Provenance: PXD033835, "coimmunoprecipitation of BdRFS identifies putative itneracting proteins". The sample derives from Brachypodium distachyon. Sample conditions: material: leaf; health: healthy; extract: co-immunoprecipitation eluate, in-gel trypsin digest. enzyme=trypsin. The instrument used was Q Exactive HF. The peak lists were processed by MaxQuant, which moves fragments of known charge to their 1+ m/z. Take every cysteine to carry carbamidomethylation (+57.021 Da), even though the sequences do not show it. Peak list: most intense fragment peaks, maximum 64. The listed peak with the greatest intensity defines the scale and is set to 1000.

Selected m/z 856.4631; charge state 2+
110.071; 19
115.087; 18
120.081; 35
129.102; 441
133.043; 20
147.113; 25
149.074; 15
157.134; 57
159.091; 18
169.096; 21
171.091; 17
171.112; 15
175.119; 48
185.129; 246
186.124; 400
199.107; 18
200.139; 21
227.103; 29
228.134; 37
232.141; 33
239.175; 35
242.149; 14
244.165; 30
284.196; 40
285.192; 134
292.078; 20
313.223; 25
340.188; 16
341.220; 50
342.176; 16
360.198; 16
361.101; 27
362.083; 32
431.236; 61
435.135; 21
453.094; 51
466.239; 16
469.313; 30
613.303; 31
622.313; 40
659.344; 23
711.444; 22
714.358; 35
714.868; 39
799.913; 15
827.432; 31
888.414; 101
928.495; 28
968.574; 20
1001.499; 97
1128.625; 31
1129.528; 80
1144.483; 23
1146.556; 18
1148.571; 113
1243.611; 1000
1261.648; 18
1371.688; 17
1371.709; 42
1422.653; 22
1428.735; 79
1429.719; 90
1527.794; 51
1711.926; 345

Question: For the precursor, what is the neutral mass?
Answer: Applying (m/z − 1.00728) × 2 yields 1710.912 Da.

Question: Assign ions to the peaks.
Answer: y1 +R (175.119), y2 +G (232.141), y4 +SF (466.239), y5 +F (613.303), y6 +T (714.358), y7 +L (827.432), y8 +T (928.495), y9 +W(+31.99) (1146.556), y10 +P (1243.611), y10++ (622.313), y11 +K (1371.709), y12 +G (1428.735), y12++ (714.868), y13 +V (1527.794), y14++ +A (799.913), b2 +LA (185.129), b3 +V (284.196), b4 +G (341.220), b5 +K (469.313), y9-NH3 (1129.528), a2 (157.134), a4 (313.223), p (1711.926), int AV (171.112), int GK (186.124), int AVG (228.134), int VGK (285.192), immonium F (120.081), immonium W (159.091)

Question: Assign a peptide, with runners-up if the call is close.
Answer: LAVGKPW(+31.99)TLTFSFGR
Confidence: 0.90

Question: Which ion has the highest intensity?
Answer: Ion y10 is the peak at m/z 1243.611: the last 10 residues (PWTLTFSFGR), charge 1+.

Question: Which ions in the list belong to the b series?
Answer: b2, b3, b4 and b5.

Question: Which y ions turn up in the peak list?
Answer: y1, y2, y4, y5, y6, y7, y8, y9, y10, y11, y12, y13 and y14.

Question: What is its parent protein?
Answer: Fructose-bisphosphate aldolase (LOC100832935, I1GXE4), residues 285 to 299.